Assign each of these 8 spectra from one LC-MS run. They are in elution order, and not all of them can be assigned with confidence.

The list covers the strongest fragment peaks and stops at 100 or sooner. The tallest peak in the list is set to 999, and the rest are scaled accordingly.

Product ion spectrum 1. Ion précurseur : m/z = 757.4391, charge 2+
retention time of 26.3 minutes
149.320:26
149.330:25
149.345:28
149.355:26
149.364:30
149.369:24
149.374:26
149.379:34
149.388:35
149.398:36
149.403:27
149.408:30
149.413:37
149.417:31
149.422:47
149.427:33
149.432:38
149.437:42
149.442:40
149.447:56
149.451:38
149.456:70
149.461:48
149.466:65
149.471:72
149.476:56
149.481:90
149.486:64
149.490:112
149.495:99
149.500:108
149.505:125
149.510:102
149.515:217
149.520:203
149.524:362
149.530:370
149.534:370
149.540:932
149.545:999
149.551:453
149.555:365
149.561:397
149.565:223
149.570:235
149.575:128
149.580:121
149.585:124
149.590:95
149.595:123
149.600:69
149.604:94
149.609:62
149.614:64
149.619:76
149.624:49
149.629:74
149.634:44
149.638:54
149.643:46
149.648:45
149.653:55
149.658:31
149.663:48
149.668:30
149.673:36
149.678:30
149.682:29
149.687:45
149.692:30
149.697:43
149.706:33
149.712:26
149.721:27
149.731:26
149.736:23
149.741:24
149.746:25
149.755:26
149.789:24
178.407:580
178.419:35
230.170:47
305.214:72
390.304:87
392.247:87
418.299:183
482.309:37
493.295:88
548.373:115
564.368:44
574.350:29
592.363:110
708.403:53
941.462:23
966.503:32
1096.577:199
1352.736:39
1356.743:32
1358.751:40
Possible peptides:
- [TMTpro]-LPYQC[Carbamidomethyl]PK[TMTpro] 0.75
Annotated peaks: 305.214: intact tag | 390.304: a1 | 418.299: b1 | 548.373: y2 | 708.403: y3 | 966.503: b5 | 1096.577: y6

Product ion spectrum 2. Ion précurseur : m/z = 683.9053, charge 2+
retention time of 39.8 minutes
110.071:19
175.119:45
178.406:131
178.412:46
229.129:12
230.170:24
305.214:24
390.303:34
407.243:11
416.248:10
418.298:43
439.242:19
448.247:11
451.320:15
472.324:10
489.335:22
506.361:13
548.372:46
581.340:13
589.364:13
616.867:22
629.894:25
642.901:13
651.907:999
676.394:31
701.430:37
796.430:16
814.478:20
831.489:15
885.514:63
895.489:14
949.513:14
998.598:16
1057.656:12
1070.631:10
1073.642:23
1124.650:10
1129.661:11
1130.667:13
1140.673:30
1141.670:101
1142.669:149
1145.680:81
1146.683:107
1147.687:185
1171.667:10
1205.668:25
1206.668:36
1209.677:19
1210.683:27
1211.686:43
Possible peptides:
- [TMTpro]-LASM[Oxidation]ATLLAR 0.90
Formula: C53[13C]7H108N14[15N]2O17S
Calculated mass: 1365.7975 Da
Error: -1.0 ppm
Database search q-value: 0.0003
Annotated peaks: 175.119: y1 | 229.129: y2-NH3 | 305.214: intact tag | 390.303: a1 | 418.298: b1 | 472.324: y4 | 489.335: b2 | 548.372: a3 | 651.907: precursor-CH4SO^2+ | 814.478: y8-CH4SO | 831.489: b6-CH4SO | 885.514: y9-CH4SO | 895.489: b6 | 949.513: y9 | 1057.656: b8-CH4SO

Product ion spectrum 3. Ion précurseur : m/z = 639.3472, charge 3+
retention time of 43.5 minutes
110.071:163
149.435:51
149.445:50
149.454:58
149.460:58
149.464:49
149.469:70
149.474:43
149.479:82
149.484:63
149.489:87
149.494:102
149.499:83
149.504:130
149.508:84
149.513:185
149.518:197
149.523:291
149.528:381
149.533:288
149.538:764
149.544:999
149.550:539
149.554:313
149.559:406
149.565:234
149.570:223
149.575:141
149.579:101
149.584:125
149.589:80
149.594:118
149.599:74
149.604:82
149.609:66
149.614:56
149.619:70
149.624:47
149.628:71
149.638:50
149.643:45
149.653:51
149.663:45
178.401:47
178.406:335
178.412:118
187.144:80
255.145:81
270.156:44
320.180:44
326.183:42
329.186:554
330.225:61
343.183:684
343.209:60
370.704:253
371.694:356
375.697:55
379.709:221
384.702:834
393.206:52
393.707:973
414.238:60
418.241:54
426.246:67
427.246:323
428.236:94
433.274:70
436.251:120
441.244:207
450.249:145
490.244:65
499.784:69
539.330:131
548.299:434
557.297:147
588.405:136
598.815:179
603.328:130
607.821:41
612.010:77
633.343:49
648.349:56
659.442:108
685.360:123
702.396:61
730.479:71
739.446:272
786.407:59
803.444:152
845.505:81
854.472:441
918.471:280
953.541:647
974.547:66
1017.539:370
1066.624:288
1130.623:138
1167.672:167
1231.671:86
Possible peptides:
- [TMTpro]-QDHTIVDTVLM[Oxidation]APR 0.99
Formula: C76[13C]7H139N21[15N]2O26S
Calculated mass: 1915.0158 Da
Error: +2.1 ppm
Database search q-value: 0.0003
Annotated peaks: 110.071: immonium H | 255.145: y2-NH3 | 326.183: y3-NH3 | 343.183: b3^2+ | 343.209: y3 | 384.702: b4-H2O^2+ | 393.707: b4^2+ | 426.246: y4-CH4SO | 433.274: b1 | 441.244: b5-H2O^2+ | 450.249: b5^2+ | 490.244: y4 | 499.784: b6^2+ | 539.330: y5-CH4SO | 548.299: b2 | 557.297: b7^2+ | 598.815: b8-H2O^2+ | 603.328: y5 | 607.821: b8^2+ | 633.343: precursor-H2O^3+ | 648.349: b9-H2O^2+ | 685.360: b3 | 702.396: y6 | 739.446: y7-CH4SO | 786.407: b4 | 803.444: y7 | 854.472: y8-CH4SO | 918.471: y8 | 953.541: y9-CH4SO | 1017.539: y9 | 1066.624: y10-CH4SO | 1130.623: y10 | 1167.672: y11-CH4SO | 1231.671: y11

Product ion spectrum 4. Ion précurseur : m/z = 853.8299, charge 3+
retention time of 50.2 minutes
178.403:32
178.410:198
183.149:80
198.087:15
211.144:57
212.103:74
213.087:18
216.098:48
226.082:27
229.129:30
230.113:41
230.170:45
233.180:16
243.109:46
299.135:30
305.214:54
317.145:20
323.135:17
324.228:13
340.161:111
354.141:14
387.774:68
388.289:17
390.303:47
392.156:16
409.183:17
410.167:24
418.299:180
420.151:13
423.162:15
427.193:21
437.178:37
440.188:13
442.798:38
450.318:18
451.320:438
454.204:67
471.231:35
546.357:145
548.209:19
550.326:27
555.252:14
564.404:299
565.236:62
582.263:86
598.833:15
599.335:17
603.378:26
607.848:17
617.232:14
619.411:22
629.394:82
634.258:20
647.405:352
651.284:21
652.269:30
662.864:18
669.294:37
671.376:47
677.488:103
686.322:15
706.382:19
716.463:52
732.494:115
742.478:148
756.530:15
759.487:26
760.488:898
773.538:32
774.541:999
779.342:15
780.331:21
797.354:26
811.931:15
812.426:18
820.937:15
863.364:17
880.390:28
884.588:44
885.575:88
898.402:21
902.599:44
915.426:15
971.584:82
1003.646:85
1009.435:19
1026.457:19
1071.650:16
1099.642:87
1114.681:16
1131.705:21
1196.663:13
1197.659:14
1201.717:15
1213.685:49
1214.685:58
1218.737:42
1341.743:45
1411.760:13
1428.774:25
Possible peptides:
- [TMTpro]-IQTLPNQNQSQTQPLLK[TMTpro] 0.99
Formula: C100[13C]14H193N27[15N]4O34
Calculated mass: 2558.4677 Da
Error: +0.1 ppm
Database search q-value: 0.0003
Annotated peaks: 183.149: LP-CO internal | 198.087: QS-H2O internal | 211.144: LP internal | 212.103: PN internal | 216.098: QS internal | 230.113: QT internal | 243.109: NQ internal | 299.135: SQT-H2O internal | 305.214: intact tag | 317.145: SQT internal | 324.228: PLL internal | 340.161: PNQ internal | 387.774: y4^2+ | 390.303: a1 | 418.299: b1 | 451.320: y1 | 454.204: PNQN internal | 546.357: b2 | 564.404: y2 | 582.263: PNQNQ internal | 619.411: a3 | 629.394: b3-H2O | 647.405: b3 | 669.294: PNQNQS internal | 677.488: y3 | 732.494: a4 | 742.478: b4-H2O | 756.530: y4-H2O | 760.488: b4 | 774.541: y4 | 885.575: y5-NH3 | 902.599: y5 | 971.584: b6 | 1003.646: y6 | 1071.650: a7 | 1099.642: b7 | 1114.681: y7-NH3 | 1131.705: y7 | 1196.663: b8-NH3 | 1197.659: b8-NH3 isotope | 1201.717: y8-NH3 | 1213.685: b8 | 1214.685: b8 isotope | 1218.737: y8 | 1341.743: b9 | 1411.760: b10-NH3 | 1428.774: b10

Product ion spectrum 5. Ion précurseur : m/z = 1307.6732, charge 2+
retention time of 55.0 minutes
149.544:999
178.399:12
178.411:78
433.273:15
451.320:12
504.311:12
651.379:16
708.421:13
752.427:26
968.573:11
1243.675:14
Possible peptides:
- [TMTpro]-QAFTPSSTM[Oxidation]M[Oxidation]EVFLQEK[TMTpro] 0.90
Formula: C103[13C]14H186N22[15N]4O36S2
Calculated mass: 2613.3316 Da
Error: +0.1 ppm
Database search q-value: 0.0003
Annotated peaks: 433.273: b1 | 451.320: y1 | 504.311: b2 | 651.379: b3 | 708.421: y3 | 752.427: b4 | 968.573: y5

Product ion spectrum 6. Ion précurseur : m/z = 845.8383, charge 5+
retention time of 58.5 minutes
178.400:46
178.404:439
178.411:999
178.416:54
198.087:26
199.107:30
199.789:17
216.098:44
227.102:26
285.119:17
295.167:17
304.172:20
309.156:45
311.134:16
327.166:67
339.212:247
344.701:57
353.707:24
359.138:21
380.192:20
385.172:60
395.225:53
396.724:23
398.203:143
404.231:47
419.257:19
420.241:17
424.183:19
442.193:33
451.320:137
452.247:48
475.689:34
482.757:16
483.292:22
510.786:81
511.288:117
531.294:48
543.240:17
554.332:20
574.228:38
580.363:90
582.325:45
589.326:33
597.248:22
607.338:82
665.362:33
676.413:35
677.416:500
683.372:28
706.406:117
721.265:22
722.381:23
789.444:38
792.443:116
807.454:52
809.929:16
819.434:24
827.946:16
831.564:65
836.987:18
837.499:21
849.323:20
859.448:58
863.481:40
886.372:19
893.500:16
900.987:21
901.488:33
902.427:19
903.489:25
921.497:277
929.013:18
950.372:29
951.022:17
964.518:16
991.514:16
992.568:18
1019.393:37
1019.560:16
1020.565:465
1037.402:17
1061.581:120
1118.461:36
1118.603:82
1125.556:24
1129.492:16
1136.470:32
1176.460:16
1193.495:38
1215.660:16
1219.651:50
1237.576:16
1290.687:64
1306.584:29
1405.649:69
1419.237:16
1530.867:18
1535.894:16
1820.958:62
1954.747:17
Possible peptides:
- [TMTpro]-NTSVTNVPNM[Oxidation]SQM[Oxidation]QTSVGIVPTQAIATGPTADPEK[TMTpro] 0.99
Formula: C166[13C]14H300N44[15N]4O63S2
Calculated mass: 4224.1539 Da
Error: +0.3 ppm
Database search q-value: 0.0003
Annotated peaks: 198.087: TN-H2O internal | 199.107: PT internal | 216.098: TN internal | 227.102: PE internal | 309.156: PTQ-H2O internal | 327.166: PTQ internal | 339.212: y3^2+ | 359.138: PNM[Oxidation] internal | 385.172: PTAD internal | 396.724: y4^2+ | 398.203: PTQA internal | 419.257: b1 | 451.320: y1 | 511.288: PTQAI internal | 531.294: y7^2+ | 574.228: PNM[Oxidation]SQ internal | 580.363: y2 | 582.325: PTQAIA internal | 589.326: b3-H2O | 607.338: b3 | 677.416: y3 | 706.406: b4 | 721.265: PNM[Oxidation]SQM[Oxidation] internal | 789.444: b5-H2O | 792.443: y4 | 807.454: b5 | 863.481: y5 | 893.500: a6 | 900.987: y15^2+ | 901.488: y15^2+ isotope | 903.489: b6-H2O | 921.497: b6 | 992.568: a7 | 1020.565: b7 | 1061.581: y7 | 1118.603: y8 | 1219.651: y9 | 1290.687: y10

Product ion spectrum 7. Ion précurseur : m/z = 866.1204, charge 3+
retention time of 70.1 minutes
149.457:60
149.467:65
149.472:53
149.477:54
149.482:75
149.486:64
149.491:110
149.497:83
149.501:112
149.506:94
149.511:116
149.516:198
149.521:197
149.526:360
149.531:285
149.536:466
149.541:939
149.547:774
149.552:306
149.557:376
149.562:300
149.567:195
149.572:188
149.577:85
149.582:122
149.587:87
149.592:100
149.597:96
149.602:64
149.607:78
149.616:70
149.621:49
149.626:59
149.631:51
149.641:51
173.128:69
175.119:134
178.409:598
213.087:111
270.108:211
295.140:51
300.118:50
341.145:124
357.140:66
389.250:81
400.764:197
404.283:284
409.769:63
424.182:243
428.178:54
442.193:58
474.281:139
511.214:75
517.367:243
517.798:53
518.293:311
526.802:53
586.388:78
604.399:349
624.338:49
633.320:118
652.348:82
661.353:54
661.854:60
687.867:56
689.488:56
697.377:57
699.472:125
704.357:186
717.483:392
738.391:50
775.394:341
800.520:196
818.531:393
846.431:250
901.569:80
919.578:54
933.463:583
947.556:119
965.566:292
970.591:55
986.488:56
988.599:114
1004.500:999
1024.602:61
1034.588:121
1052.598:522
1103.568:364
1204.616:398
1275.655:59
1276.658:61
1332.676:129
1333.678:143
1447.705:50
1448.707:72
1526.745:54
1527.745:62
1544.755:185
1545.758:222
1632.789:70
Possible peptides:
- [TMTpro]-VLSLTM[Oxidation]SPDGATVASAAADETLR 0.99
Formula: C103[13C]7H187N27[15N]2O40S
Calculated mass: 2595.3386 Da
Error: +0.3 ppm
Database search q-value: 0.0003
Annotated peaks: 175.119: y1 | 213.087: PD internal | 270.108: PDG internal | 300.118: SPD internal | 341.145: PDGA internal | 357.140: SPDG internal | 389.250: y3 | 404.283: b1 | 442.193: PDGAT internal | 517.367: b2 | 518.293: y4 | 586.388: b3-H2O | 604.399: b3 | 633.320: y5 | 689.488: a4 | 699.472: b4-H2O | 704.357: y6 | 717.483: b4 | 775.394: y7 | 800.520: b5-H2O | 818.531: b5 | 846.431: y8 | 901.569: b6-CH4SO | 933.463: y9 | 947.556: b6-H2O | 965.566: b6 | 986.488: y10-H2O | 988.599: b7-CH4SO | 1004.500: y10 | 1024.602: a7 | 1034.588: b7-H2O | 1052.598: b7 | 1103.568: y11 | 1204.616: y12 | 1275.655: y13 | 1276.658: y13 isotope | 1332.676: y14 | 1333.678: y14 isotope | 1447.705: y15 | 1448.707: y15 isotope | 1526.745: y16-H2O | 1527.745: y16-H2O isotope | 1544.755: y16 | 1545.758: y16 isotope

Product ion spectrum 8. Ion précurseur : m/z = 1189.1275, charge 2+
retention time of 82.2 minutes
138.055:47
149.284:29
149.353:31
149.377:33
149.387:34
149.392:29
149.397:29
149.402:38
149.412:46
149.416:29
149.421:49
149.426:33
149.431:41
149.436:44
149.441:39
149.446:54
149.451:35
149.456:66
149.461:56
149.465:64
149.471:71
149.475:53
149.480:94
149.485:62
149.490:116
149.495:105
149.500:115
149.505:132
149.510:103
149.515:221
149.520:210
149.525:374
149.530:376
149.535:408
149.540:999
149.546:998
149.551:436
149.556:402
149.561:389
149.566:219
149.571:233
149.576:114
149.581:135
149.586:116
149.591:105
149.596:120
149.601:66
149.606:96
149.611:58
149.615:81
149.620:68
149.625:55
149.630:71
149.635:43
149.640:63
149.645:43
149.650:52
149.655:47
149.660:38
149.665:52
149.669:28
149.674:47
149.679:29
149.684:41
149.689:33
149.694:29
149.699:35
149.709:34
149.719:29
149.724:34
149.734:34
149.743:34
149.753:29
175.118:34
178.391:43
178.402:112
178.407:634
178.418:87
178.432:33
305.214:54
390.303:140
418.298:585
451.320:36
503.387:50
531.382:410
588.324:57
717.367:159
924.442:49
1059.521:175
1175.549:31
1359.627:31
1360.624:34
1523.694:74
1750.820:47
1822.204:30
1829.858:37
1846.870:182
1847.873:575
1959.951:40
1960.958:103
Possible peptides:
- [TMTpro]-IIPGGIYNADLNDEWVQR 0.90
Formula: C101[13C]7H166N26[15N]2O32
Calculated mass: 2376.2398 Da
Error: +0.3 ppm
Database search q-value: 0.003
Annotated peaks: 175.118: y1 | 305.214: intact tag | 390.303: a1 | 418.298: b1 | 503.387: a2 | 531.382: b2 | 588.324: y4 | 717.367: y5 | 1059.521: y8 | 1359.627: y11 | 1360.624: y11 isotope | 1829.858: y16-NH3 | 1846.870: y16 | 1959.951: y17

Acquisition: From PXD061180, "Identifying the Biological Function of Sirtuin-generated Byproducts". The origin of the sample is Homo sapiens. Recorded for this sample: strain: HCT116; material: cell lysate; extract: soluble fraction after 48-58 °C heat gradient; multiplexed treatments: water control, O-acetyl-ADP-ribose, ADP-ribose, nicotinamide, NAD, AMP (1 mM each). Enzymatic digestion was performed using trypsin. For these measurements the instrument was Orbitrap Fusion Lumos and fragmentation was done by HCD.